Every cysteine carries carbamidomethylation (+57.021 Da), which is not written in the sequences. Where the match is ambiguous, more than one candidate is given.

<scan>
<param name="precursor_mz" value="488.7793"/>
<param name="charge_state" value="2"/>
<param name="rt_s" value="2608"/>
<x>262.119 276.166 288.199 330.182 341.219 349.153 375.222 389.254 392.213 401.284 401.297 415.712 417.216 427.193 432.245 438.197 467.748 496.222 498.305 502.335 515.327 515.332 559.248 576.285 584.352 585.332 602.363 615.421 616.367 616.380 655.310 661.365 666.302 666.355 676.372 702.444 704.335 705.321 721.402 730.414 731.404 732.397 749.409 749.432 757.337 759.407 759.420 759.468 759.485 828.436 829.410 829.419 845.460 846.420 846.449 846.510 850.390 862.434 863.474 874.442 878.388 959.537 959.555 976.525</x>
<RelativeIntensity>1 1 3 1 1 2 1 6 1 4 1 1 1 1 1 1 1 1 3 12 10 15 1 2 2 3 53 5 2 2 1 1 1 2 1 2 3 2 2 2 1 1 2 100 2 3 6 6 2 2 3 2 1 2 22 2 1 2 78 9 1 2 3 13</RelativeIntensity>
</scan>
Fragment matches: 288.20 = y2+, 401.28 = y3+, 515.33 = y4+, 602.36 = y5+, 749.43 = y6+, 375.22 = y6++, 863.47 = y7+, 432.25 = y7++, 576.29 = b5+, 498.31 = y4-NH3+, 584.35 = y5-H2O+, 585.33 = y5-NH3+, 732.40 = y6-NH3+, 845.46 = y7-H2O+, 846.45 = y7-NH3+, 559.25 = b5-NH3+, 262.12 = int(NF), 341.22 = int(NLL), 349.15 = int(NFS)
Top candidate: INFSNLLR (70%); INFSNILR (20%)
These differ only by I and L, which have the same mass.
Neutral mass: 975.544 Da

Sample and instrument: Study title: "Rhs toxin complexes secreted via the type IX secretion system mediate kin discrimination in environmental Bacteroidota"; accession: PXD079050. Sample organism: Chryseobacterium nematophagum. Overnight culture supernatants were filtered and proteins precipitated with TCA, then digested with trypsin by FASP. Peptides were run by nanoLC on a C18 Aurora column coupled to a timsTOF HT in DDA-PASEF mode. Enzymatic digestion was performed using trypsin. The peptides were measured on timsTOF HT.